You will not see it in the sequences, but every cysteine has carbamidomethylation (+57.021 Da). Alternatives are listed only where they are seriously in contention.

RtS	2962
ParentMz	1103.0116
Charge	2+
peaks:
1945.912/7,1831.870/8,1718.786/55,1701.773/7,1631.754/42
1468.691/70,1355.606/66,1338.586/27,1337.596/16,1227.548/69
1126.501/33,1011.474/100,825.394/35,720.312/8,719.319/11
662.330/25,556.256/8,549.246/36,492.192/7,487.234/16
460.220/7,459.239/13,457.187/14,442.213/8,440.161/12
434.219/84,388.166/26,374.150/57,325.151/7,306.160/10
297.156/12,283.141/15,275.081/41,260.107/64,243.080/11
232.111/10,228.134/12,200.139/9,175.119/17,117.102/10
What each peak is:
  175.119 y1
  200.139 int. NL-CO
  228.134 int. NL
  232.111 a2
  260.107 b2
  275.081 int. CN
  306.160 y2
  374.150 b3
  388.166 int. CNL
  434.219 y3
  459.239 a4
  487.234 b4
  549.246 y4
  556.256 b5-H2O
  662.330 y5
  719.319 b6-H2O
  825.394 y6
  1011.474 y7
  1126.501 y8
  1227.548 y9
  1337.596 y10-H2O
  1338.586 y10-NH3
  1355.606 y10
  1468.691 y11
  1631.754 y12
  1701.773 y13-NH3
  1718.786 y13
  1831.870 y14
  1945.912 y15
Shortlist:
- VCNLSYLQTDWYIDQMR (prob. 99%)
Matched intensity: 90%
Bonds covered: 15 of 16
Neutral mass: 2204.009 Da
Stretches of unproven order: V1-C2

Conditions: The sample under study is from Prevotella intermedia ATCC 25611 = DSM 20706. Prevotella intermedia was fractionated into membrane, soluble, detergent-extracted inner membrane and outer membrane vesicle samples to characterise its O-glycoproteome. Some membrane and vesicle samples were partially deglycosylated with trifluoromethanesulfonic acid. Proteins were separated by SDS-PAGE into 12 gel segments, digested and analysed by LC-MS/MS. Experimental condition: strain: ATCC 25611. Proteins were digested with trypsin. Instrument of acquisition: Orbitrap Fusion Lumos.